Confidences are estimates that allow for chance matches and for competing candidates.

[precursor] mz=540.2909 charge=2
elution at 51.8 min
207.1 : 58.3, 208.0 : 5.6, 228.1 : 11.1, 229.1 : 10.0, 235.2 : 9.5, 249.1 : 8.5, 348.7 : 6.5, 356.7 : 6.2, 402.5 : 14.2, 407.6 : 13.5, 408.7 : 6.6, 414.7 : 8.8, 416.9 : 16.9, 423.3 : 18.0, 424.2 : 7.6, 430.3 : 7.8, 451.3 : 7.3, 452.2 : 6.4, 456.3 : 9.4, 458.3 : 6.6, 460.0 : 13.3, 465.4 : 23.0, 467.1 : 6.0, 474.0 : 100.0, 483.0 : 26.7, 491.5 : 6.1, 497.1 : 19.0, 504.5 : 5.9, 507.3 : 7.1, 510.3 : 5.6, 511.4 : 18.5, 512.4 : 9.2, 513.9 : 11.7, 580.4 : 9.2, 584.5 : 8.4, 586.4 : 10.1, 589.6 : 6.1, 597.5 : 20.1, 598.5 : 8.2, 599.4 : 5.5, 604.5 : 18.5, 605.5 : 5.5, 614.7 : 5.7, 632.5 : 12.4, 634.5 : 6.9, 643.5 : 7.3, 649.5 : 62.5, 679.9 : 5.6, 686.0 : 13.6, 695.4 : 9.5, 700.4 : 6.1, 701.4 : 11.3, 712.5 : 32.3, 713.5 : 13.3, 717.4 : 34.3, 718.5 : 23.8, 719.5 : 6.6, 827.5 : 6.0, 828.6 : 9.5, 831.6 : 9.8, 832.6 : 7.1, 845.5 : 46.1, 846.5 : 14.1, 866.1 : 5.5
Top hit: SFKKLNLDD
Estimated confidence: very strong, 99%
Close rivals: nothing close
Modifications: none; Matched intensity: 42%; Cleavages seen: 7 of 8; Species: Schizosaccharomyces pombe
Annotation: 207.1: a(2), 235.2: b(2), 249.1: y(2), 423.3: y(7)^2, 458.3: y(4)-H2O, 474.0: b(8)^2, 491.5: b(4), 497.1: y(8)^2, 586.4: b(5)-H2O, 604.5: b(5), 605.5: b(5) 13C, 701.4: b(6)-NH3, 717.4: y(6), 827.5: y(7)-H2O, 828.6: y(7)-NH3, 831.6: b(7), 845.5: y(7), 846.5: y(7) 13C

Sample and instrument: The material is from Schizosaccharomyces pombe OY26. Sample details: strain: oy26; material: whole cell lysate; extract: in-gel digest with GluC. Protease used: Glu-C. These are CID spectra acquired on LTQ Orbitrap Elite. Fragment masses are of low resolution, good to about 0.5 m/z.